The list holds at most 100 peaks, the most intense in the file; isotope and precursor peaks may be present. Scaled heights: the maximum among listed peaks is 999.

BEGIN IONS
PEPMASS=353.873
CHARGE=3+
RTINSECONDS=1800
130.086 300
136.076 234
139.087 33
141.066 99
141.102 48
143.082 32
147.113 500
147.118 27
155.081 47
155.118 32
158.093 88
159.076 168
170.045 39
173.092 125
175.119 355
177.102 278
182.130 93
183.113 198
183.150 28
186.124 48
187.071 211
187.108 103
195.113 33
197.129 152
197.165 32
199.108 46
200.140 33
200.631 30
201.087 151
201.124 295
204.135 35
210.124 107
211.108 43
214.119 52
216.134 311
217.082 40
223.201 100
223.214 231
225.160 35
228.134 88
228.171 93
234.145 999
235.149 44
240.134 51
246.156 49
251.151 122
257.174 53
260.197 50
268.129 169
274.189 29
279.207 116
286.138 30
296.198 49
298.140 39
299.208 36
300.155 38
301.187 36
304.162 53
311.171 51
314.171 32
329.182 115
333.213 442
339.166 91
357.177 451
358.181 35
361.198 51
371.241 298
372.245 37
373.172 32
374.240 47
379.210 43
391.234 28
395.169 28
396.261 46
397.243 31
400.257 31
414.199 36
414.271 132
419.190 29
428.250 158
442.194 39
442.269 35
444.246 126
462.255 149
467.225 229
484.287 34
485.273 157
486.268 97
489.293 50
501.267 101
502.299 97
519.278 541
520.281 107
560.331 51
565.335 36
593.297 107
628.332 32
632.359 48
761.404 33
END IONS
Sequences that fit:
  VKAEIGEVSK: almost certain
Modified residues: none
Molecular formula: C46H82N12O16
Share of listed intensity explained: 41%
Cleavages seen: 8 of 9
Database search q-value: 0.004
Stretches of unproven order: V1-K2
Fragment annotation:
y1	147.113
y2	234.145
y3	333.213
y4	462.255
y5	519.278
y6	632.359
y7	761.404
b2	228.171
b3	299.208
b4	428.250
y1-NH3	130.086
y2-H2O	216.134
y4-H2O	444.246
y5-H2O	501.267
b3-H2O 2+	141.102
a4	400.257
int(GEV-H2O)	268.129
int(GEV)	286.138
int(EIG)	300.155
int(KAE-H2O)	311.171
int(AEI)	314.171
int(KAE)	329.182
int(GEVS)	373.172
int(KAEI)	442.269
y2 iso1	235.149
y5 iso1	520.281

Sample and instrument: Sample from Cajanus cajan. Conditions of this sample: material: leaf. Digested with trypsin. Mass spectrometer: Q Exactive HF.